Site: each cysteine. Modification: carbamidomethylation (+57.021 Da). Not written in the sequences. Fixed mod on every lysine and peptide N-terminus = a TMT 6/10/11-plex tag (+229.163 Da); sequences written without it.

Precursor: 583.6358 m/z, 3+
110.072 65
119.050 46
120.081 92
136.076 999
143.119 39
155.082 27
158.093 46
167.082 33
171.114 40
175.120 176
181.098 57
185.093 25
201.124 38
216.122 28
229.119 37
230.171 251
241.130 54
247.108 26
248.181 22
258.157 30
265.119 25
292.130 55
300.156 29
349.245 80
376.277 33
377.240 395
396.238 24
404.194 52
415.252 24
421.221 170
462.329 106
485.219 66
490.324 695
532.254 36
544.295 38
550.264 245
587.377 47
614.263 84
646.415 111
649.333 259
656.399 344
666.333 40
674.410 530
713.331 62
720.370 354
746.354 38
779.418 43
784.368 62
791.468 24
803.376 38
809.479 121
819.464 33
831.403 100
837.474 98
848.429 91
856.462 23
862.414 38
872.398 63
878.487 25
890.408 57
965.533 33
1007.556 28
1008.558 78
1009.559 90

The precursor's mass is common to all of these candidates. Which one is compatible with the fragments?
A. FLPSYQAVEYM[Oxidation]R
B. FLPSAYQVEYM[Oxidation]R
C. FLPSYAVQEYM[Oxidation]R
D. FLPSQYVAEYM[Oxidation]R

Final answer: A, FLPSYQAVEYM[Oxidation]R. Matches (b and y ions) = 11 for A, 8 for B, 9 for C and 9 for D.

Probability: 0.99
Fragment matches: 120.081 immonium F, 136.076 immonium Y, 143.119 internal AV-CO, 158.093 y1-NH3, 167.082 internal PS-H2O, 171.114 internal AV, 175.120 y1, 185.093 internal PS, 201.124 internal VE-CO, 229.119 internal VE, 230.171 intact tag, 258.157 y2-CH4SO, 292.130 internal YQ, 300.156 internal AVE, 349.245 a1, 377.240 b1, 421.221 y3-CH4SO, 462.329 a2, 485.219 y3, 490.324 b2, 550.264 y4-CH4SO, 587.377 b3, 614.263 y4, 646.415 a4, 649.333 y5-CH4SO, 656.399 b4-H2O, 674.410 b4, 713.331 y5, 720.370 y6-CH4SO, 784.368 y6, 809.479 a5, 819.464 b5-H2O, 837.474 b5, 848.429 y7-CH4SO, 965.533 b6